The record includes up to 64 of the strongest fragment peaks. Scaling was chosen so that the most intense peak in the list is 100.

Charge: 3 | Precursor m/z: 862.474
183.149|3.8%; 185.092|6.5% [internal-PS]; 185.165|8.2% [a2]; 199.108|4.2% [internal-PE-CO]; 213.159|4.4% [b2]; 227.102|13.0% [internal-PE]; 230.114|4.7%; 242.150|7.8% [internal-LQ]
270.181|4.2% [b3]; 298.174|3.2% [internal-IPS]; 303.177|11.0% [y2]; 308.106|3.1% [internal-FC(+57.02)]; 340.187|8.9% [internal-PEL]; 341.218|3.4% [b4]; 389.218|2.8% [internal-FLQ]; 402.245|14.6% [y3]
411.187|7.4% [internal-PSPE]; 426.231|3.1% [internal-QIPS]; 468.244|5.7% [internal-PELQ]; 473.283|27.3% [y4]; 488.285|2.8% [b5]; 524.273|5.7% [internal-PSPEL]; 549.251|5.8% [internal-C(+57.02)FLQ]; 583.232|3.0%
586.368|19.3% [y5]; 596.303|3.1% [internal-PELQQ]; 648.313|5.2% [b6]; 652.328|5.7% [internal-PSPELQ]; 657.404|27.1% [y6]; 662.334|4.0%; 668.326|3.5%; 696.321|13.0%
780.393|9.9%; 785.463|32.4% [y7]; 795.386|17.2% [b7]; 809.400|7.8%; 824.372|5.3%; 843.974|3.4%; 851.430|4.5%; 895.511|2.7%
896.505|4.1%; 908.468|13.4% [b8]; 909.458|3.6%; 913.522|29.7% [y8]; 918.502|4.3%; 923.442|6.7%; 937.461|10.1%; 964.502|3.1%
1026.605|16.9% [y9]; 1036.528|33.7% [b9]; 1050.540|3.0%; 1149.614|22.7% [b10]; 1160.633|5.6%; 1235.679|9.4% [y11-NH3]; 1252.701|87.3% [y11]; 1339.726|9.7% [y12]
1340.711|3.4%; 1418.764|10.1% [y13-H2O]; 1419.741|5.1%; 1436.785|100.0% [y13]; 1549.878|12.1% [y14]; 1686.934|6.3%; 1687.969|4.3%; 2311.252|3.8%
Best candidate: VIGAFC(+57.02)FLQIPSPELQQALAVQR (prob. 0.99)
PTMs: carbamidomethylation on C6
Elemental formula: C118H189N31O32S
Backbone bonds with an ion: 19 of 22
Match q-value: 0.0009

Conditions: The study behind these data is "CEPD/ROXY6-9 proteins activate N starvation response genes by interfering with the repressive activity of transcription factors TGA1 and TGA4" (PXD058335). The biological material was derived from Arabidopsis thaliana. Experimental condition: strain: Col-0; material: root; treatment: biotin 150 µM, 1 h; extract: streptavidin pull-down of biotinylated proteins. Cleavage enzyme: trypsin. The experiment used Q Exactive HF as its mass spectrometer. Peaks come from MaxQuant's processed lists, in which most multiply charged fragments are given as 1+.